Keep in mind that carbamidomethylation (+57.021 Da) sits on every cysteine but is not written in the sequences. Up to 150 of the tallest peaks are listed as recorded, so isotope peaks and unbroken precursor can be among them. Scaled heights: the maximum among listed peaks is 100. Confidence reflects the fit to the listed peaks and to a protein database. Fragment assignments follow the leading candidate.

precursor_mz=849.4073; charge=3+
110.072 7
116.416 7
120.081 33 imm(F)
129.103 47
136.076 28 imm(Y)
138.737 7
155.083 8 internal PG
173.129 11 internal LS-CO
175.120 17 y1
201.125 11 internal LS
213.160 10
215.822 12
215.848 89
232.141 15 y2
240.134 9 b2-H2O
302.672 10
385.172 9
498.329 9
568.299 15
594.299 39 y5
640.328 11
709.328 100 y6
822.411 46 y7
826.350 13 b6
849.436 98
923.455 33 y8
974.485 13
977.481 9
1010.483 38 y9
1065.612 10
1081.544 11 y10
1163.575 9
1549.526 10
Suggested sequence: EKFEEYPGLSGVEASTIDSFQGR
How sure: fairly confident
Competing matches: none in contention
Modified residues: none; Elemental formula: C112H168N28O40; Intensity explained: 52%; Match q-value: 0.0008; Protein match: Helicase ATP-binding domain-containing protein (LOC100845695, I1ICZ5); Species: Brachypodium distachyon

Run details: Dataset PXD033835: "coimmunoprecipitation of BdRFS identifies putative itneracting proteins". The sample analysed here came from Brachypodium distachyon. The sample: material: leaf; health: healthy; extract: co-immunoprecipitation eluate, in-gel trypsin digest. Digestion enzyme: trypsin. Source instrument: Q Exactive HF. Charge deconvolution was applied to those fragments whose charge was readable.